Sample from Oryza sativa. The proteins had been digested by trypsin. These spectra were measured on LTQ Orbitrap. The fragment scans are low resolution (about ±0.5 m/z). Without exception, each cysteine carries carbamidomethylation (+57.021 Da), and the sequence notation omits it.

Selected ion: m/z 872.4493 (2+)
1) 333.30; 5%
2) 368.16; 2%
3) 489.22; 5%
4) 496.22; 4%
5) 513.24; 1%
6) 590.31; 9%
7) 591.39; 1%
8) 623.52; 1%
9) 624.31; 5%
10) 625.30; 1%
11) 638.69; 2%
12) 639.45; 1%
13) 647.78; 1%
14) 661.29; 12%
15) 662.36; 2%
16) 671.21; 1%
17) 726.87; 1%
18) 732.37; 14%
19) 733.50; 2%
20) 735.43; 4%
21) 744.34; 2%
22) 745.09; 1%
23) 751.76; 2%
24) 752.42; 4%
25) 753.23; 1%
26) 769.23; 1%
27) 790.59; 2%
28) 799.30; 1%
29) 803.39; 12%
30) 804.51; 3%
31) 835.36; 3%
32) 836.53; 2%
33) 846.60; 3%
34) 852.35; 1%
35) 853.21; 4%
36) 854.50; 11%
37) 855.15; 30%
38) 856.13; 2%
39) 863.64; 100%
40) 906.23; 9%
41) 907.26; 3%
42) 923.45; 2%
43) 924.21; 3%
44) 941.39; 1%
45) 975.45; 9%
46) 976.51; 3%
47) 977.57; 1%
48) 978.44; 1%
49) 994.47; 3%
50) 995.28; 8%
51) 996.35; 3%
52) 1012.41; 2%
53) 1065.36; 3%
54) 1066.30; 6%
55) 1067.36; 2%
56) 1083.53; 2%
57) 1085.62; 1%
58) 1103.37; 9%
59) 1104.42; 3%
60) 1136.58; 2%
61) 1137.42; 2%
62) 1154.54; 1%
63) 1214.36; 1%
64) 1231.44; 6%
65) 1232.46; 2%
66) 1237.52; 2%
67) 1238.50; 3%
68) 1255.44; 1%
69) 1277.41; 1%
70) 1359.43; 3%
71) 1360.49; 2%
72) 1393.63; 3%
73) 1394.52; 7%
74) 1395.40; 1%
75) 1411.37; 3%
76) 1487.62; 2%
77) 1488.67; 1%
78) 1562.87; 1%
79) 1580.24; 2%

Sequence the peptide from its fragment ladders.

For the precursor at m/z 872.4493 in charge state 2+, the neutral mass is 1742.884 Da.

Stepping through the y ions from the C-terminus, beginning from water plus a proton (19.018):
y2 333.30: +314.28 = a gap that fits K/Q + W (order open)
y? 489.22: +155.92 = a gap that fits R, or G + V (order open)
y? 590.31: +101.09 = T
y? 661.29: +70.98 = A
y? 732.37: +71.08 = A
y? 803.39: +71.02 = A
y? 975.45: +172.06 = a gap that fits A + T, or D + G (order open)
y? 1103.37: +127.92 = K/Q
y? 1487.62: +384.25 = a stretch of undetermined residues
Last y ion to whole peptide (MH+): 256.27 = maybe K/Q + K/Q

b ions, from the N-terminus, starting at a proton (1.007):
b? 941.39: +940.38 = a stretch of undetermined residues
b? 1012.41: +71.02 = A
b? 1154.54: +142.13 = maybe A + A

These singly charged ions give only part of the sequence: [256.27 Da][384.25 Da](K/Q)[172.06 Da]AAAT[155.92 Da][314.28 Da].

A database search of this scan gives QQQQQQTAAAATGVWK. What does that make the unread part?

256.27: QQ, 256.117 by calculation
384.25: QQQ, 384.176 by calculation
172.06: TA, 172.085 by calculation
155.92: GV, 156.090 by calculation
314.28: WK, 314.174 by calculation
Calculated mass 1742.870 Da; observed 1742.884 Da.

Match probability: 99%
Identified fragments:
333.30  y2
368.16  b3-NH3
489.22  y4
496.22  b4-NH3
590.31  y5
591.39  y5+i
624.31  b5-NH3
625.30  b5-NH3+i
661.29  y6
662.36  y6+i
732.37  y7
733.50  y7+i
744.34  y14(2+)
752.42  b6-NH3
753.23  b6-NH3+i
803.39  y8
804.51  y8+i
853.21  b7-NH3
863.64  precursor-H2O(2+)
941.39  b8
975.45  y10
976.51  y10+i
994.47  b9-H2O
1012.41  b9
1065.36  b10-H2O
1103.37  y11
1104.42  y11+i
1136.58  b11-H2O
1137.42  b11-NH3
1154.54  b11
1238.50  b12-NH3
1393.63  b14-H2O
1394.52  b14-NH3
1395.40  b14-NH3+i
1487.62  y14
1488.67  y14+i